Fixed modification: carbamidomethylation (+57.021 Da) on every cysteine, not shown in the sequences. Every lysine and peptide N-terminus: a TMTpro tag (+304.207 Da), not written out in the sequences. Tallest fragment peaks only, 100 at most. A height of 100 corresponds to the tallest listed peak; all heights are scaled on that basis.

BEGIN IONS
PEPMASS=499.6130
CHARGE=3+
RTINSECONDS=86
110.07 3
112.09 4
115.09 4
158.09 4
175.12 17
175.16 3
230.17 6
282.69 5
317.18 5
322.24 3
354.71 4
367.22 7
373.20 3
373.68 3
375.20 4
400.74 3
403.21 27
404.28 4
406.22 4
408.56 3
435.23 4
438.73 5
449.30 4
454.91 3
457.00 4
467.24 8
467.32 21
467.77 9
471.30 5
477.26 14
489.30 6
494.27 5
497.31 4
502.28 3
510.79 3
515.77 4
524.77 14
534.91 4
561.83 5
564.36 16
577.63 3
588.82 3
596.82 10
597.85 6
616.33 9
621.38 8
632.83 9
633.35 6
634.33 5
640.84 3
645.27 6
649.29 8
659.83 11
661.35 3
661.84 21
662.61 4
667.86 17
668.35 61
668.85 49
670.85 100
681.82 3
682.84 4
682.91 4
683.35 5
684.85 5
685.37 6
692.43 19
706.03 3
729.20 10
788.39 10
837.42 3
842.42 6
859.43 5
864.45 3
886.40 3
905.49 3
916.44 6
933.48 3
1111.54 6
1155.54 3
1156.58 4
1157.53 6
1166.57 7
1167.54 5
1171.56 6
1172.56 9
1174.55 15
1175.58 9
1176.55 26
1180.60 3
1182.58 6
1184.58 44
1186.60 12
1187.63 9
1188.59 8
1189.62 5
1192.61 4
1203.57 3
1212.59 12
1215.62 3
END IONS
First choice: GDRGDAGP(ox)K
Estimated confidence: 90%
PTMs: oxidation on P8
Precursor mass error: -4.6 ppm
Bond coverage: 5 of 8
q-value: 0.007
Source protein: Collagen alpha-1(I) chain (COL1A1, P02452)
Residues: 743-751
Observed mass: 1495.817 Da
Order taken from the database: G1-D2, G4-D5, P8-K9
Matched peaks: 112.09 = immonium R-NH3; 282.69 = y2 2+; 317.18 = b3 2+; 403.21 = b5 2+; 438.73 = b6 2+; 467.24 = b7 2+; 477.26 = b2; 502.28 = y7-NH3 2+; 510.79 = y7 2+; 564.36 = y2; 616.33 = b3-NH3; 621.38 = y3; 692.43 = y4; 788.39 = b5-NH3; 859.43 = b6-NH3; 916.44 = b7-NH3; 933.48 = b7

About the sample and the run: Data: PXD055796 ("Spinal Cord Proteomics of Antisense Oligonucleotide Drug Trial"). Sample species: Homo sapiens. Recorded for this sample: run type: fraction series; material: spinal cord tissue; extract: high-pH reversed-phase peptide fraction; fraction: 62. The sample was digested using trypsin. Which instrument and fragmentation? Orbitrap Astral and HCD.